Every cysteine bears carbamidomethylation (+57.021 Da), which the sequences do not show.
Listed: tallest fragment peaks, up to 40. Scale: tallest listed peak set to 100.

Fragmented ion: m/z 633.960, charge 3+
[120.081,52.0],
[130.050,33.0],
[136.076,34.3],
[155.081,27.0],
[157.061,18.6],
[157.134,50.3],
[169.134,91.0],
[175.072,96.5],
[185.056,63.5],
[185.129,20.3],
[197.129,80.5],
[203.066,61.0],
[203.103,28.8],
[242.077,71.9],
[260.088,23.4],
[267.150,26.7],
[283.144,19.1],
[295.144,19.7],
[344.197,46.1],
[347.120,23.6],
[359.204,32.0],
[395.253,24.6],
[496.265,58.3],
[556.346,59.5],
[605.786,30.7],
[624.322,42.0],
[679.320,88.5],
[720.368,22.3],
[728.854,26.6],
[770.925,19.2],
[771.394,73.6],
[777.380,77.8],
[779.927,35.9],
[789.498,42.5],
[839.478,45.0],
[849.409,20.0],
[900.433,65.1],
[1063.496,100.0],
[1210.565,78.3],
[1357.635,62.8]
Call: DSGSPVFFYEFQHRPS
ID confidence: 99%
Mods: none; Molecular formula: C88H118N22O26; Intensity explained: 78%; From protein: Carboxylesterase 3 (CES3, Q6UWW8); Position in protein: 431-446; Organism: Homo sapiens; Neutral mass: 1898.858 Da
Peak identities:
imm F 120.08
imm Y 136.08
internal-PV-CO 169.13
a2 175.07
b2-H2O 185.06
internal-PV 197.13
b2 203.07
y2 203.10
b3-H2O 242.08
b3 260.09
internal-FF-CO 267.15
internal-FF 295.14
internal-PVF 344.20
b4 347.12
y3 359.20
y4 496.27
y9^2 605.79
y5 624.32
y10^2 679.32
y11^2 728.85
y6 771.39
y12^2 777.38
y14^2 849.41
y7 900.43
y8 1063.50
y9 1210.57
y10 1357.64

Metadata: Species of origin: Homo sapiens. The data were collected using HCD fragmentation.